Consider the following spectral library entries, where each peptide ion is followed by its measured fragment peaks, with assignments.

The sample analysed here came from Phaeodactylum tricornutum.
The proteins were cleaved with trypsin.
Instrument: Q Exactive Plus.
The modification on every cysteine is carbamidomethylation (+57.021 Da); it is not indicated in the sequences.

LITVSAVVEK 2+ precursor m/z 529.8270
74.060 | 3 (imm(T))
84.045 | 6 (imm(E-H2O))
84.081 | 8 (imm(K-NH3))
86.097 | 100 (imm(L/I))
101.071 | 2
102.055 | 4 (imm(E))
120.081 | 5
129.102 | 18 (y1-H2O)
130.086 | 3 (y1-NH3)
136.075 | 4
147.112 | 7 (y1)
158.092 | 1
159.076 | 1 (SA internal)
171.112 | 1 (AV internal)
173.128 | 13 (TV-CO internal)
175.118 | 5
181.060 | 2
183.112 | 2 (TV-H2O internal)
199.070 | 2
199.180 | 73 (a2)
201.122 | 13 (TV internal)
215.137 | 3 (IT internal)
226.081 | 5
227.174 | 20 (b2)
229.117 | 2 (VE internal)
240.133 | 3
244.092 | 2
258.144 | 12 (y2-H2O)
276.154 | 6 (y2)
288.154 | 2 (TVS internal)
305.158 | 2
310.211 | 5 (b3-H2O)
322.186 | 2
328.220 | 4 (b3)
329.218 | 2
339.203 | 1
341.181 | 10
357.212 | 5 (y3-H2O)
359.191 | 7 (TVSA internal)
375.222 | 14 (y3)
378.140 | 2
396.151 | 2
422.240 | 2
430.265 | 2
440.249 | 9
458.259 | 6
474.290 | 4 (y4)
486.253 | 2
521.307 | 2 (prec-NH3 2+)
526.274 | 8
527.277 | 11
539.315 | 3
545.327 | 3 (y5)
557.328 | 2
569.290 | 1
625.341 | 3
626.346 | 6
632.357 | 17 (y6)
727.391 | 2
731.425 | 6 (y7)
814.426 | 4
832.472 | 26 (y8)
842.459 | 2
945.556 | 2 (y9)
Estimated confidence: almost certain

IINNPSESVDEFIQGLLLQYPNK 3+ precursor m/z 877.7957
183.148 | 19
185.092 | 5 (PS internal)
186.087 | 12 (QG internal)
199.180 | 26 (a2)
211.144 | 7
212.102 | 22 (NP internal)
227.175 | 21 (b2)
229.094 | 14 (NN internal)
242.149 | 27 (IQ internal)
244.092 | 5
244.128 | 6 (y2-NH3)
245.077 | 19 (DE internal)
261.124 | 7 (YP internal)
261.155 | 18 (y2)
284.197 | 7 (GLL internal)
292.130 | 5 (QY internal)
298.140 | 4
299.171 | 20 (IQG internal)
323.171 | 5
340.195 | 6 (y3-H2O)
341.182 | 13 (y3-NH3)
341.220 | 5 (b3)
355.233 | 6 (LLQ internal)
358.208 | 100 (y3)
392.144 | 7 (DEF internal)
395.230 | 13
412.255 | 6 (IQGL internal)
455.259 | 18 (b4)
521.271 | 64 (y4)
578.328 | 4
599.786 | 6
615.262 | 16 (PSESVD internal)
631.319 | 6
632.305 | 16 (y5-NH3)
649.330 | 28 (y5)
673.318 | 5
688.397 | 5
744.301 | 12
762.414 | 56 (y6)
768.380 | 6 (b7)
799.439 | 6
822.408 | 7
875.496 | 32 (y7)
937.472 | 5 (b9-NH3)
948.460 | 4
955.511 | 5
972.424 | 5
988.587 | 5 (y8)
1045.607 | 48 (y9)
1047.563 | 5
1069.525 | 18 (b10)
1155.628 | 5
1156.630 | 26 (y10-NH3)
1173.660 | 21 (y10)
1175.115 | 8
1181.532 | 12 (b11-NH3)
1189.558 | 6
1198.561 | 31 (b11)
1328.604 | 14 (b12-NH3)
1345.625 | 13 (b12)
1458.700 | 4 (b13)
1493.751 | 5
1494.730 | 4
2125.377 | 4
Estimated confidence: almost certain

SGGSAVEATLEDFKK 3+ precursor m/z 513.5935
110.072 | 16
117.066 | 14 (a2)
120.081 | 100 (imm(F))
127.087 | 8
129.102 | 52 (y1-H2O)
130.086 | 15 (y1-NH3)
136.076 | 42
141.102 | 17
143.118 | 29
145.061 | 17 (b2)
147.113 | 16 (y1)
155.081 | 6
159.091 | 10
167.093 | 12
171.112 | 9
173.128 | 8
175.119 | 22
183.112 | 9
183.149 | 6
185.092 | 8
186.123 | 7
198.087 | 7
201.123 | 17
202.082 | 8 (b3)
204.134 | 14
207.113 | 6
215.138 | 7
217.133 | 6
226.155 | 13
228.133 | 6
229.118 | 11
233.164 | 8
246.156 | 7
249.159 | 7
317.218 | 8
329.193 | 10
360.155 | 13 (b5)
362.247 | 8
371.155 | 6
422.276 | 7 (y3)
458.186 | 10
475.323 | 9
523.274 | 7
529.335 | 8
537.304 | 6 (y4)
543.276 | 7
545.264 | 8
551.323 | 6
553.261 | 5
571.271 | 12
602.287 | 20
666.343 | 9 (y5)
684.355 | 7
685.401 | 9
723.485 | 15
724.491 | 18
749.341 | 8
779.426 | 6 (y6)
791.393 | 8
864.466 | 6
880.478 | 7 (y7)
949.638 | 7
951.513 | 8 (y8)
1080.556 | 11 (y9)
Estimated confidence: almost certain

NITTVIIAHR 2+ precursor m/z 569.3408
84.045 | 13
84.081 | 17
86.097 | 92 (imm(L/I))
87.055 | 7 (a1)
88.039 | 7
101.071 | 11
102.055 | 8
110.071 | 14 (imm(H))
115.086 | 6
116.070 | 7
120.080 | 24
127.086 | 4
129.102 | 33
130.086 | 8
136.075 | 17
141.102 | 8
143.081 | 5
143.117 | 48
147.112 | 9
155.117 | 14
158.092 | 4 (y1-NH3)
167.091 | 4
169.133 | 4
171.112 | 5
173.128 | 6 (TV-CO internal)
175.118 | 35 (y1)
183.112 | 17 (TV-H2O internal)
185.091 | 8
185.164 | 8 (VI-CO internal)
195.089 | 4
197.127 | 4 (IT-H2O internal)
199.106 | 4
200.138 | 100 (a2)
201.122 | 7 (TV internal)
213.158 | 4 (VI internal)
215.138 | 5 (IT internal)
228.133 | 33 (b2)
233.127 | 4
233.164 | 8
244.163 | 5
261.156 | 4
272.160 | 7
284.159 | 7
300.153 | 8
311.171 | 5 (b3-H2O)
329.181 | 8 (b3)
366.185 | 4 (y3-NH3)
383.214 | 10 (y3)
394.207 | 5
412.217 | 6 (b4-H2O)
426.196 | 4
427.181 | 6
472.201 | 13
496.297 | 17 (y4)
505.222 | 4
552.233 | 4
560.768 | 4
609.380 | 32 (y5)
653.372 | 7
708.448 | 20 (y6)
809.493 | 26 (y7)
821.481 | 4
878.436 | 5
910.542 | 63 (y8)
Estimated confidence: almost certain

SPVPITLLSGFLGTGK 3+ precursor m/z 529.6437
120.081 | 97 (imm(F))
129.102 | 28 (y1-H2O)
136.075 | 10
139.058 | 6
147.112 | 11 (y1)
157.096 | 8 (a2)
158.438 | 5
162.066 | 6
169.133 | 7 (PV-CO internal)
175.118 | 9
177.102 | 13 (GF-CO internal)
183.148 | 42 (PI-CO internal)
185.091 | 25 (b2)
186.123 | 6 (y2-H2O)
197.129 | 11 (PV internal)
199.179 | 7
201.124 | 11 (LS internal)
204.134 | 33 (y2)
205.097 | 8 (GF internal)
211.143 | 28 (PI internal)
215.139 | 9 (IT internal)
244.495 | 5
261.156 | 6
284.160 | 30 (b3)
292.128 | 13 (SGF internal)
294.180 | 63 (PVP internal)
298.182 | 7
305.182 | 26 (y3)
309.153 | 6
312.190 | 42 (PIT internal)
326.184 | 9
327.166 | 8
344.194 | 15 (y4-H2O)
362.203 | 78 (y4)
367.199 | 7
381.211 | 11 (b4)
407.265 | 10 (PVPI internal)
421.295 | 7
425.273 | 15 (PITL internal)
426.283 | 8
475.287 | 64 (y5)
494.295 | 11 (b5)
512.305 | 13
545.614 | 6
577.331 | 22 (b6-H2O)
595.344 | 23 (b6)
622.356 | 15 (y6)
679.375 | 54 (y7)
690.422 | 12 (b7-H2O)
708.429 | 38 (b7)
766.406 | 100 (y8)
879.484 | 10 (y9)
Estimated confidence: almost certain